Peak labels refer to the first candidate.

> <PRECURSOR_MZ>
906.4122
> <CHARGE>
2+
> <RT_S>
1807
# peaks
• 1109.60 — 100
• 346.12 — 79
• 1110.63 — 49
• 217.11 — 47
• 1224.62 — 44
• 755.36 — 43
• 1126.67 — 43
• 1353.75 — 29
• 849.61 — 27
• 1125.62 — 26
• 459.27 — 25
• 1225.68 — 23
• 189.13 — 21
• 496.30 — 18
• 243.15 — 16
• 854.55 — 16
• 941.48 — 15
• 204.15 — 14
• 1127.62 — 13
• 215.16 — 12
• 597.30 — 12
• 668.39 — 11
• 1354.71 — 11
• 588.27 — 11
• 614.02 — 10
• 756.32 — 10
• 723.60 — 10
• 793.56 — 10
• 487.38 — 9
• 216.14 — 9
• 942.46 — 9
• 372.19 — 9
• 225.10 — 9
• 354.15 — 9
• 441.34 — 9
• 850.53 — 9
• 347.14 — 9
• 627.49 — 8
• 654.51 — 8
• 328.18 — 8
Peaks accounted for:
| m/z | ion |
|---|---|
| 189.13 | a2 |
| 204.15 | y2 |
| 217.11 | b2 |
| 328.18 | b3-H2O |
| 346.12 | b3 |
| 441.34 | b4-H2O |
| 459.27 | b4 |
| 496.30 | y4 |
| 588.27 | b5 |
| 597.30 | y5 |
| 668.39 | y6 |
| 755.36 | y7 |
| 756.32 | y7 13C |
| 854.55 | y8 |
| 941.48 | y9 |
| 942.46 | y9 13C |
| 1109.60 | y11 |
| 1110.63 | y11 13C |
| 1224.62 | y12 |
| 1225.68 | y12 13C |
| 1353.75 | y13 |
| 1354.71 | y13 13C |
Best candidate: SEELEDPASVSATYEGK, probability 99%
Molecular formula: C76H118N18O33 | Calculated mass: 1810.8109 Da | Precursor mass error: -0.6 ppm | Share of listed intensity explained: 71% | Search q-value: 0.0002 | Protein: Conserved domain protein (DVU_0949, Q72DI0) | Position in protein: 54-70 | Residues whose order the peaks leave open: S1-E2, P7-A8, Y14-E15, G16-K17

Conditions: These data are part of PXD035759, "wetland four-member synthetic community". Conditions of this sample: organism: Ruminiclostridium cellulolyticum + Desulfovibrio vulgaris + Methanospirillum hungatei + Methanosaeta concilii; strain: H10 + Hildenborough + JF-1 + GP6; material: cells (quad-culture cell pellet); medium: modified VM medium with 10 g/L cellulose. Enzymatic digestion was performed using trypsin. The peptide ions were fragmented by HCD; the mass spectrometer was LTQ Orbitrap Elite. MS2 resolution: low (0.5 m/z tolerance).